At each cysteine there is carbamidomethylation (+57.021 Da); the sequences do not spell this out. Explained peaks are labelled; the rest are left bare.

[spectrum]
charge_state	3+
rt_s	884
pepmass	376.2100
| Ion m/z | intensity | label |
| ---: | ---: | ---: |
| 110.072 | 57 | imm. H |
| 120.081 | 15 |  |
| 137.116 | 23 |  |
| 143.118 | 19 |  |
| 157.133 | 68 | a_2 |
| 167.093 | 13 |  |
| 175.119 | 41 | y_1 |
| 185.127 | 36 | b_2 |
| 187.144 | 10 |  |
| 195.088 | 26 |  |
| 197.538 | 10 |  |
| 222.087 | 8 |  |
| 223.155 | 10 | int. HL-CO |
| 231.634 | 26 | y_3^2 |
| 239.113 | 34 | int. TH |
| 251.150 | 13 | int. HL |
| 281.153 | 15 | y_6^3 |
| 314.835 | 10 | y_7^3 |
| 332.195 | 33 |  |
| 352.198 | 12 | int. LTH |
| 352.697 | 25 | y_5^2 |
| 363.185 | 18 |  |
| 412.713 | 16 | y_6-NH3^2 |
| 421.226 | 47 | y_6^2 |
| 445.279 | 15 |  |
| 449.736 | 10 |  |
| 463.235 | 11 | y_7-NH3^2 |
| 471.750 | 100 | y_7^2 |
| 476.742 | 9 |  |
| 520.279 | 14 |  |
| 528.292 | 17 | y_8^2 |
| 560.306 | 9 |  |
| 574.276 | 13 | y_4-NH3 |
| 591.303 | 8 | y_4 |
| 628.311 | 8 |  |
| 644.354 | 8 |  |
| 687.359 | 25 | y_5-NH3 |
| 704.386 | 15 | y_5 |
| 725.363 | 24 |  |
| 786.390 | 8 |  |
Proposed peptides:
#1 ALTHLEMRR (high, 99%)
Theoretical neutral mass: 1125.6077 Da
Precursor mass error: +0.4 ppm
Intensity explained: 68%
Cleavages seen: 7 of 8
Protein match: Metastasis-associated protein MTA2 (MTA2, O94776)
Order taken from the database: M7-R8

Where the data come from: Sample origin: Homo sapiens. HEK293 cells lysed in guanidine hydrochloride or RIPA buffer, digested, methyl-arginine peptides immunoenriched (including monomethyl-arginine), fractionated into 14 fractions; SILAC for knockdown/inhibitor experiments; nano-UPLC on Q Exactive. Recorded for this sample: strain: HEK293; material: cells; extract: total proteome; method: SILAC labelling; fraction: 03. The enzyme used for digestion was trypsin. Method used for fragmentation: HCD.